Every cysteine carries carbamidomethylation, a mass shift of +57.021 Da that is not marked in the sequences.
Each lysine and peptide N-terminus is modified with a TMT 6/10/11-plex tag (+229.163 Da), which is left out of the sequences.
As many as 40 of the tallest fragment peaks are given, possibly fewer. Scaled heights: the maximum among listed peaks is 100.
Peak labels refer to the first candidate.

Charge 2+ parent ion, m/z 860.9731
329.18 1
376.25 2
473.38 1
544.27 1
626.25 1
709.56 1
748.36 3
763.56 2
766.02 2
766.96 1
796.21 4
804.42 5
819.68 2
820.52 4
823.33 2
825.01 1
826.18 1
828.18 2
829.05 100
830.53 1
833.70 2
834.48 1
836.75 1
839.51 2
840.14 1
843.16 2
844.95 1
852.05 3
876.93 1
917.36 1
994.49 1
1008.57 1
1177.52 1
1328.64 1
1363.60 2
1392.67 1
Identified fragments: 748.36 b5, 852.05 p-H2O²⁺
Top candidate: VNTGFLM(+15.99)SSYK
Estimated confidence: 0.90
Could also be: -
Modified residues: oxidation on M7; Elemental formula: C72[13C]8H127N15[15N]2O22S; Protein's organism: Mus musculus; Measured neutral mass: 1719.932 Da; Stretches of unproven order: V1-F5, L6-K11

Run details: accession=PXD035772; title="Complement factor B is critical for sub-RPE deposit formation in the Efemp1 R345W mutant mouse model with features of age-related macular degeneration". The material is from Mus musculus. The peptides result from digestion with trypsin. Instrument: Orbitrap Fusion Lumos (fragmentation by CID). Low-resolution MS/MS; allow 0.5 m/z on fragment masses.